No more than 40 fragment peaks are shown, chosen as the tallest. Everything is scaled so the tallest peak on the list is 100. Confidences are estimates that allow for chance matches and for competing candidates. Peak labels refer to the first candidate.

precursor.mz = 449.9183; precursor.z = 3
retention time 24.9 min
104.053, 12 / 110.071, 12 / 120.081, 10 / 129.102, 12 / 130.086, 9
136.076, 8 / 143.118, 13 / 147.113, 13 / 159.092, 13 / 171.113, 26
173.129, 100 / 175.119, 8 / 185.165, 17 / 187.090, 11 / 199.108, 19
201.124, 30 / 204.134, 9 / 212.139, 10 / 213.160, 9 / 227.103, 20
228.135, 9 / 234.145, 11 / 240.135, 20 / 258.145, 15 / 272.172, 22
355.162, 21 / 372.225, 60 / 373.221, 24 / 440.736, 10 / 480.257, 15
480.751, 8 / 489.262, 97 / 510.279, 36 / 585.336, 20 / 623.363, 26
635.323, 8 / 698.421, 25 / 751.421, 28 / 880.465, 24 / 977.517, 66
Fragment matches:
- y1, 175.12
- y2, 272.17
- y3, 373.22
- y4, 510.28
- y5, 623.36
- y6, 751.42
- y7, 880.47
- y7++, 440.74
- y8, 977.52
- y8++, 489.26
- b2, 171.11
- b3, 258.15
- y8-H2O++, 480.26
- y8-NH3++, 480.75
- b3-H2O, 240.14
- a2, 143.12
- int SL-CO, 173.13
- int TP, 199.11
- int SL, 201.12
- int PE, 227.10
- int PEQ, 355.16
- H immonium, 110.07
Sequence: LGSLPEQLHTPR
Reliability: confident, 99%
PTMs: none
Molecular formula: C59H98N18O18
Calculated monoisotopic mass: 1346.7306 Da
Cleavages seen: 10 of 11
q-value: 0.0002
Termini: one end was not made by the enzyme

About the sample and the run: For digestion, trypsin was used. Fragmentation used: HCD.